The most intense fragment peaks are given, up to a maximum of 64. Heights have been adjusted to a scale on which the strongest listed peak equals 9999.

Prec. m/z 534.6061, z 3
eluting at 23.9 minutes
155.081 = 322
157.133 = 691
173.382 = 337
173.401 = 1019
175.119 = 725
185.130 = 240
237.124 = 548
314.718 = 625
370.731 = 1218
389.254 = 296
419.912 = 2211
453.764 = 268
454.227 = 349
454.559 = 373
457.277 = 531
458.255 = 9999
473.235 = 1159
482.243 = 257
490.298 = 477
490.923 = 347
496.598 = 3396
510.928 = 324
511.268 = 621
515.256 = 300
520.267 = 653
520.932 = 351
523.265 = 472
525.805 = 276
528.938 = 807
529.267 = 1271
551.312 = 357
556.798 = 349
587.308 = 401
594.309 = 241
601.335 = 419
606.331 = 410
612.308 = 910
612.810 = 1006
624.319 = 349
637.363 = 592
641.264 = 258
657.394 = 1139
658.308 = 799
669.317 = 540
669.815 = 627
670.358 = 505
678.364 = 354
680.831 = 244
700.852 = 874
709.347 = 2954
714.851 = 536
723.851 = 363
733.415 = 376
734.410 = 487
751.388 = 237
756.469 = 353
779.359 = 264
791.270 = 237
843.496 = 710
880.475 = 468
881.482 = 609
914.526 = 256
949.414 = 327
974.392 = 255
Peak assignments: y1 (175.119), y5 2+ (314.718), y7 2+ (453.764), y10 2+ (612.308), y11 2+ (680.831), y11 3+ (454.227), y12 2+ (709.347), y12 3+ (473.235), y13 3+ (510.928), b2 (185.130), b9 (974.392), a2 (157.133), parent-NH3 3+ (528.938), y11 3+ isotope (454.559), y10 2+ isotope (612.810)
Peptide matches:
1) AIGHSDDYDLALRR	very strong
Elemental formula: C68H108N22O23 | Calculated monoisotopic mass: 1600.7958 Da | Precursor mass error: +0.4 ppm | Intensity explained: 22% | Backbone bonds with an ion: 7 of 13 | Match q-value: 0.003 | Source protein: Transaldolase (tal, A0A0D8FYC5) | Residues: 51-64 | Precursor neutral mass: 1600.796 Da | Residues whose order the peaks leave open: S5-D7, Y8-D9, L10-R13

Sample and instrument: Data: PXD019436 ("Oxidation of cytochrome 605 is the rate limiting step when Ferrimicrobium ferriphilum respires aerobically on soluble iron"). The sample analysed here came from Ferrimicrobium acidiphilum DSM 19497. Conditions of this sample: run type: fraction series; strain: DSM 19497; material: cells; fraction: basic reverse phase fraction 07. The proteins were cleaved with trypsin. Fragmentation by HCD; spectra measured on Orbitrap Fusion.